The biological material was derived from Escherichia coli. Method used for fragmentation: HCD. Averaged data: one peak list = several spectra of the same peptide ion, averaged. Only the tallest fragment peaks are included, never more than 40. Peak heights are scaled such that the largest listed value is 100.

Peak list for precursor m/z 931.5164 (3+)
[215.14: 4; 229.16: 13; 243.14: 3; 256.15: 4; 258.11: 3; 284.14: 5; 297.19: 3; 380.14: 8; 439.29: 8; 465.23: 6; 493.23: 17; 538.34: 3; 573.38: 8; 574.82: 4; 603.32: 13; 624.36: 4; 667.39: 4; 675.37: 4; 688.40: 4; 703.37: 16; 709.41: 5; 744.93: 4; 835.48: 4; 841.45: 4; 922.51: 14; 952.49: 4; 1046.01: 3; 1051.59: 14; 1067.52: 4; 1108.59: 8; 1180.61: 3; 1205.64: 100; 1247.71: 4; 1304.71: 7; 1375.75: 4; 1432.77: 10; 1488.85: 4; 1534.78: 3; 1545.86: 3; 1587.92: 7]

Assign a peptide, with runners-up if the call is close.
PAKLQESSPLPVLGAVPWSFDLIATR (secure, 99%)

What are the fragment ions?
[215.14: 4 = ?; 229.16: 13 = ?; 243.14: 3 = ?; 256.15: 4 = PW-CO internal; 258.11: 3 = QE internal; 284.14: 5 = PW internal; 297.19: 3 = b3; 380.14: 8 = ?; 439.29: 8 = ?; 465.23: 6 = ?; 493.23: 17 = ?; 538.34: 3 = b5; 573.38: 8 = y5; 574.82: 4 = b11++; 603.32: 13 = y10++; 624.36: 4 = b12++; 667.39: 4 = b6; 675.37: 4 = ?; 688.40: 4 = y6; 703.37: 16 = ?; 709.41: 5 = b14++; 744.93: 4 = b15++; 835.48: 4 = y7; 841.45: 4 = b8; 922.51: 14 = y8; 952.49: 4 = ?; 1046.01: 3 = ?; 1051.59: 14 = b10; 1067.52: 4 = ?; 1108.59: 8 = y9; 1180.61: 3 = ?; 1205.64: 100 = y10; 1247.71: 4 = b12; 1304.71: 7 = y11; 1375.75: 4 = y12; 1432.77: 10 = y13; 1488.85: 4 = b15; 1534.78: 3 = ?; 1545.86: 3 = y14; 1587.92: 7 = b16]

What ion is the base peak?
m/z 1205.64 is identified as y10, representing the last 10 residues (PWSFDLIATR), charge 1+.

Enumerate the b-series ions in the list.
b3, b5, b6, b8, b10, b11, b12, b14, b15 and b16.

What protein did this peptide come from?
Phosphate acetyltransferase (pta, P0A9M8), residues 206 to 231.